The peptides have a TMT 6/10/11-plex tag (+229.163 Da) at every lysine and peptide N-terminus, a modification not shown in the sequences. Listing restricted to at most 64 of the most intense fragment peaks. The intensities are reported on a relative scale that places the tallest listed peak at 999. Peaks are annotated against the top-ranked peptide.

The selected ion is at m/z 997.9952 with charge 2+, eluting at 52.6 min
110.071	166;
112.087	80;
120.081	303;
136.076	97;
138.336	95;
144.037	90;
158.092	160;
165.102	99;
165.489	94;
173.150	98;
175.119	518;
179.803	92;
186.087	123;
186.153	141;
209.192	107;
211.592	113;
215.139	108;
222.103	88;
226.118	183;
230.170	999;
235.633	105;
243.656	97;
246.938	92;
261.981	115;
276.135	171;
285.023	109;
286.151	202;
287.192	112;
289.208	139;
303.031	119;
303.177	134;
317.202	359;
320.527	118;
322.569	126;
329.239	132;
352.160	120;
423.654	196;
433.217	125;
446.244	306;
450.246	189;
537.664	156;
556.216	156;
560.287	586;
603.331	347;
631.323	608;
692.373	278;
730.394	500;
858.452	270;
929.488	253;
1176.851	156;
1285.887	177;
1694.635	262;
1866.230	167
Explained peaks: 175.119 [y1] | 303.177 [y2] | 450.246 [y3] | 692.373 [y5] | 317.202 [b1] | 446.244 [b2] | 560.287 [b3] | 631.323 [b4] | 730.394 [b5] | 858.452 [b6] | 929.488 [b7] | 158.092 [y1-NH3] | 286.151 [y2-NH3] | 433.217 [y3-NH3] | 289.208 [a1] | 603.331 [a4] | 186.087 [internal-NA] | 276.135 [internal-FQ] | 112.087 [immonium R-NH3] | 120.081 [immonium F] | 230.170 [whole tag]
Hits:
1. SENAVQANMELEFQR, 0.99
Precursor mass error: +1.4 ppm | Matched intensity: 62% | Bonds covered: 11 of 14 | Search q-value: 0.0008 | Precursor neutral mass: 1993.976 Da

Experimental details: The sample was taken from Lathyrus oleraceus subsp. oleraceus. Experimental condition: material: seed protein isolate. Digestion: trypsin. Data were collected with HCD fragmentation on Q Exactive.